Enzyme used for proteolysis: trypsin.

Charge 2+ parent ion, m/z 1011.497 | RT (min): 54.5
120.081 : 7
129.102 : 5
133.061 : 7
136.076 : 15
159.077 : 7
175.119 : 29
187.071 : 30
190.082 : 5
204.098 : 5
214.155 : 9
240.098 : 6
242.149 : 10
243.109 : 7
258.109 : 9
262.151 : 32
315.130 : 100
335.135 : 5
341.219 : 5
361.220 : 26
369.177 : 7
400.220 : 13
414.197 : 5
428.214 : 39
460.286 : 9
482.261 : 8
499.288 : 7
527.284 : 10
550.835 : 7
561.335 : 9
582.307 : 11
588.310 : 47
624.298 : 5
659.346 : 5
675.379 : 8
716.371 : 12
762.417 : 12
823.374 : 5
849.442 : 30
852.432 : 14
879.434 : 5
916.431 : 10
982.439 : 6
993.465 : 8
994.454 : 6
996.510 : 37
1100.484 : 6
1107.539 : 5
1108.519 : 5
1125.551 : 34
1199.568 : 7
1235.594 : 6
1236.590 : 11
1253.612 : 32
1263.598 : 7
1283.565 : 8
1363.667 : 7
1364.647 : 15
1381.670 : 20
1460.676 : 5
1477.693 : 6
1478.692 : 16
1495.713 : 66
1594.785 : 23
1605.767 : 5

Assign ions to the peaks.
  120.081 imm. F
  159.077 a(2)
  175.119 y(1)
  187.071 b(2)
  214.155 internal-QL-CO
  240.098 internal-EQ-H2O
  242.149 internal-QL
  243.109 internal-NQ
  258.109 internal-EQ
  262.151 y(2)
  315.130 b(3)
  341.219 internal-QLV
  361.220 y(3)
  400.220 a(4)
  428.214 b(4)
  460.286 y(4)
  499.288 a(5)
  527.284 b(5)
  561.335 y(5)
  624.298 b(6)-NH3
  675.379 y(6)
  762.417 y(7)
  849.442 y(8)
  879.434 b(8)-H2O
  996.510 y(9)
  1107.539 y(10)-H2O
  1108.519 y(10)-NH3
  1125.551 y(10)
  1235.594 y(11)-H2O
  1236.590 y(11)-NH3
  1253.612 y(11)
  1363.667 y(12)-H2O
  1364.647 y(12)-NH3
  1381.670 y(12)
  1477.693 y(13)-H2O
  1478.692 y(13)-NH3
  1495.713 y(13)
  1594.785 y(14)

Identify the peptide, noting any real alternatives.
GEQLVNQQEFSSNTVVSR (confidence 99%)

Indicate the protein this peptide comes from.
Importin subunit alpha (PTSG_08661, F2UKB4, Salpingoeca rosetta), residues 433 to 450.

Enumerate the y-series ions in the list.
y1, y2, y3, y4, y5, y6, y7, y8, y9, y10, y11, y12, y13 and y14.

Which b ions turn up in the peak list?
b2, b3, b4 and b5.

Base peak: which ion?
Ion b(3) is the peak at m/z 315.130: the first 3 residues (GEQ), charge 1+.